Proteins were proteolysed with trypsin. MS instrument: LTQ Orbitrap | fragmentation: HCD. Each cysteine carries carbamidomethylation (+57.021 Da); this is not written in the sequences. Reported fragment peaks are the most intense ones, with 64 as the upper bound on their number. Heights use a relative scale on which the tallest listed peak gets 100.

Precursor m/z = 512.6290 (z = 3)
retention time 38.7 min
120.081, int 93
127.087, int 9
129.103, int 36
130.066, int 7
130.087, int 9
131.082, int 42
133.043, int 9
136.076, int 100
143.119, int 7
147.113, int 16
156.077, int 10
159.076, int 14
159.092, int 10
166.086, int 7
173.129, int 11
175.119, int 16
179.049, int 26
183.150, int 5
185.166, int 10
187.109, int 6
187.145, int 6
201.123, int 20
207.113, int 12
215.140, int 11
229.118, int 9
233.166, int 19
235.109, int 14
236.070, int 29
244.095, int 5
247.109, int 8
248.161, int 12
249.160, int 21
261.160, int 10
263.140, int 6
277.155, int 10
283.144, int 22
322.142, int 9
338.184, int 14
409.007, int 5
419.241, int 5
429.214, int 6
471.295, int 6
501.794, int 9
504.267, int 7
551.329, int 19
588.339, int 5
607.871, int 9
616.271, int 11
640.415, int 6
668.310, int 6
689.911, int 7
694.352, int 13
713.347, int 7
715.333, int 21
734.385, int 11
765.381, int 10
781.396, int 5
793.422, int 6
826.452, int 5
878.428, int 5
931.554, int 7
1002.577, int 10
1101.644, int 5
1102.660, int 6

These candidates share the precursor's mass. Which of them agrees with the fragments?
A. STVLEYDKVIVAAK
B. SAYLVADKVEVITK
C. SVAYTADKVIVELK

B, i.e. SAYLVADKVEVITK.

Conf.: very strong
Fragment annotation: 129.103: y(1)-H2O, 130.087: y(1)-NH3, 131.082: a(2), 136.076: immonium Y, 147.113: y(1), 159.076: b(2), 248.161: y(2), 322.142: b(3), 501.794: y(9)^2, 551.329: y(10)^2, 607.871: y(11)^2, 931.554: y(8), 1002.577: y(9), 1101.644: y(10)